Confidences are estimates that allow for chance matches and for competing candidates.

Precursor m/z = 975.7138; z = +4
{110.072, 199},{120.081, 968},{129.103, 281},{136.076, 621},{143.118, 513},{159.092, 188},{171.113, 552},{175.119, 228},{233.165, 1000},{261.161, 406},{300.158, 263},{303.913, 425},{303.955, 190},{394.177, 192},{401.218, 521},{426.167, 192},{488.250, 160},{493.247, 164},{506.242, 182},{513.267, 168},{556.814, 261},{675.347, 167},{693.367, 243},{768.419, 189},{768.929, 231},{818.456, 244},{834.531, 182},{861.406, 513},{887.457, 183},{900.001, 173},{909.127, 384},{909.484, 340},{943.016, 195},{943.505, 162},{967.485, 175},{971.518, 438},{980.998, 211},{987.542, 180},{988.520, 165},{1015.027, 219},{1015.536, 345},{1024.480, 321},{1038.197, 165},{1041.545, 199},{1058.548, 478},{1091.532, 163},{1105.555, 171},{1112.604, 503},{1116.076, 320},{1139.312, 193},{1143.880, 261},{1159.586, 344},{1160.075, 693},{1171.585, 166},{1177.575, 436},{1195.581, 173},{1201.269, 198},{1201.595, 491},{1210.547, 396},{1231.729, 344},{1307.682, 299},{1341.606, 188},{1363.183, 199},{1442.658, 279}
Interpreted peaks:
* 120.081 = F immonium
* 136.076 = Y immonium
* 143.118 = a2
* 171.113 = b2
* 175.119 = y1
* 300.158 = b3
* 768.419 = y13^2
* 943.016 = y16^2
* 971.518 = y17^2
* 1015.027 = y18^2
* 1015.536 = y18^2 M+1
* 1058.548 = y19^2
* 1116.076 = y20^2
* 1159.586 = y21^2
First choice: GLEATDDSPKYNYQSDSSGSYVFEC[Carbamidomethyl]TVATVLALRR (confidence 0.90)
Modified residues: carbamidomethylation on C25
Theoretical neutral mass: 3898.8320 Da
Precursor mass error: -1.5 ppm
Bond coverage: 10 of 34
Protein match: Alanine--tRNA ligase, cytoplasmic (Aars1, Q8BGQ7)
Residues: 477-511
Taxon: Mus musculus
Order taken from the database: G1-L2, A4-Q14, S20-V22, F23-R34

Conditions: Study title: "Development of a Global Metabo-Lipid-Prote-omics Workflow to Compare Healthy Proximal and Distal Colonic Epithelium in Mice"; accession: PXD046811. The analysed material came from Mus musculus. Recorded for this sample: genotype: wild type; health: healthy. Cleaved with trypsin. Spectra were acquired by HCD fragmentation; the instrument was Q Exactive HF-X.